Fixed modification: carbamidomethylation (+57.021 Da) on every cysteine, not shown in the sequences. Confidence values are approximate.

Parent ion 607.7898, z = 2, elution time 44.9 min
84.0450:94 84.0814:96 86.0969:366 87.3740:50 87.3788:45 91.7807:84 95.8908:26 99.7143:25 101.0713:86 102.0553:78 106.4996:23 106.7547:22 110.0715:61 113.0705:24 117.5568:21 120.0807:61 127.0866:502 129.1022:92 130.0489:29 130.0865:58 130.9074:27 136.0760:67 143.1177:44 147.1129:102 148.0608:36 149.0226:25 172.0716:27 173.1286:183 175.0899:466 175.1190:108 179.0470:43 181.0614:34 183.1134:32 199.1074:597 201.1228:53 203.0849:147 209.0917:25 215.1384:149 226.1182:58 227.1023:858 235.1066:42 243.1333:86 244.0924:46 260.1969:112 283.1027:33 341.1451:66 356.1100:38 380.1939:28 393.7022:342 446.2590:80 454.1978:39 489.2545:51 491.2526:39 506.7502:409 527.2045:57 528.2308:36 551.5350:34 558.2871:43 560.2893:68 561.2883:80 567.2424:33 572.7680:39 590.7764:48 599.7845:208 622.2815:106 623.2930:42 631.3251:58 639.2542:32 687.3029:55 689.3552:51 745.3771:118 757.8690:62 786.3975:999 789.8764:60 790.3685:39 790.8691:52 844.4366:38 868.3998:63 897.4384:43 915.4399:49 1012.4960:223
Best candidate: AMPEPQDGELK
Match probability: 99%
Could also be: n/a
Modified residues: none; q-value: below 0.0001; From protein: Synaptic vesicle membrane protein VAT-1 homolog-like (Vat1l, Q80TB8); Residues: 60-70; Organism: Mus musculus; Neutral mass: 1213.565 Da
Matched peaks: 84.0450 = Imm-E-H2O; 84.0814 = Imm-K-NH3; 86.0969 = Imm-L/I; 101.0713 = Imm-Q; 102.0553 = Imm-E; 129.1022 = y1-H2O+; 130.0865 = y1-NH3+; 147.1129 = y1+; 175.0899 = a2+; 203.0849 = b2+; 260.1969 = y2+; 341.1451 = internal PQD; 393.7022 = y7++; 446.2590 = y4+; 506.7502 = y9++; 561.2883 = y5+; 567.2424 = internal PEPQD; 786.3975 = y7+; 897.4384 = y8-H2O+; 915.4399 = y8+; 1012.4960 = y9+

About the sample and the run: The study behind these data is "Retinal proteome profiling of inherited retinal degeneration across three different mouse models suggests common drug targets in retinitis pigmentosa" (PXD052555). organism=Mus musculus. The sample: material: retina; genotype: wild type; health: healthy; time: postnatal day 38; setting: dark rearing to postnatal day 28, then cyclic light rearing for 9 days; sex: male. Digestion: trypsin. Spectra from Q Exactive, fragmentation method HCD.